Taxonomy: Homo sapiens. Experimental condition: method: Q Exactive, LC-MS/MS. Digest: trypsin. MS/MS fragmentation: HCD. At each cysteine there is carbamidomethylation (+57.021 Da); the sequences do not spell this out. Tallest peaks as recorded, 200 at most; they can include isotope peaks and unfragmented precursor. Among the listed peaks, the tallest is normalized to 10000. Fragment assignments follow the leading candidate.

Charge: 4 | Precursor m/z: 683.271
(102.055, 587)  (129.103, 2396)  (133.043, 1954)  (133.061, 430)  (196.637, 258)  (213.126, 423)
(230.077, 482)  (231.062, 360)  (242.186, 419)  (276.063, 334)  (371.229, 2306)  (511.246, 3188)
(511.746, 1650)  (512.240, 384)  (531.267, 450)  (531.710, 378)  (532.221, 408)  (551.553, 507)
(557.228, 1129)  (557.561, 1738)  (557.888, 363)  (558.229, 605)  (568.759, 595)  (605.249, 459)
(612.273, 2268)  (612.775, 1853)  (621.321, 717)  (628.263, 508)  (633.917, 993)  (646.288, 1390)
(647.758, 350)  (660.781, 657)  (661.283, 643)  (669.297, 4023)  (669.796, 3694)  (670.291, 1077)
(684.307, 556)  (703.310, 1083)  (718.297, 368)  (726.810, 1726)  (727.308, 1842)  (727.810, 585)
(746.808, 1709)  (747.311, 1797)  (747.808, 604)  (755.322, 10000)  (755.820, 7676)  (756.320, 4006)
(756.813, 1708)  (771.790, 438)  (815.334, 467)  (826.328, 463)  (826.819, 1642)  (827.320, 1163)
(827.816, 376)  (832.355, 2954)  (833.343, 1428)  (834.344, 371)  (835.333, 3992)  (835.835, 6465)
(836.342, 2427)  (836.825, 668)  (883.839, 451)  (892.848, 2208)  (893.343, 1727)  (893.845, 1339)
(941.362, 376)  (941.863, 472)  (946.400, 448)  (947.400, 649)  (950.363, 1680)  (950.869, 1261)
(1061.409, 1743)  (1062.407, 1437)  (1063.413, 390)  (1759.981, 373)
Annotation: 755.322 [y13^2], 755.820 [y13^2+i], 835.835 [y14^2+i], 669.297 [y11^2], 756.320 [y13^2+2i], 835.333 [y14^2], 669.796 [y11^2+i], 511.246 [y8^2], 832.355 [b7], 836.342 [y14^2+2i], 129.103 [y1-H2O], 371.229 [b3], 612.273 [y10^2], 892.848 [y15^2], 133.043 [immonium C(cam)], 612.775 [y10^2+i], 727.308 [y12^2+i], 747.311 [y13-NH3^2+i], 1061.409 [b9], 557.561 [y14^3+i], 893.343 [y15^2+i], 726.810 [y12^2], 746.808 [y13-NH3^2], 511.746 [y8^2+i], 826.819 [y14-NH3^2], 1062.407 [b9+i], 646.288 [b5], 893.845 [y15^2+2i], 827.320 [y14-NH3^2+i], 557.228 [y14^3], 703.310 [b6], 621.321 [y5], 660.781 [y11-NH3^2], 661.283 [y11-NH3^2+i], 747.808 [y13-NH3^2+2i], 568.759 [y9^2], 102.055 [immonium E], 727.810 [y12^2+2i], 230.077 [internal ND], 941.863 [y16-NH3^2+i], 815.334 [b7-NH3], 826.328 [y14-H2O^2], 883.839 [y15-H2O^2], 531.267 [b4], 946.400 [b8], 242.186 [b2], 1063.413 [b9+2i], 941.362 [y16-NH3^2], 827.816 [y14-NH3^2+2i], 718.297 [y12-NH3^2], 276.063 [internal CN[Deamidated]]
Sequences that fit:
1) KLECN[Deamidated]GENDCGDNSDERDCGRTK | 0.90
Mods: deamidation on N5; Elemental formula: C101H164N36O47S3; Calculated mass: 2729.0712 Da; Cleavages seen: 15 of 22; Taxon: Homo sapiens; Neutral mass: 2729.055 Da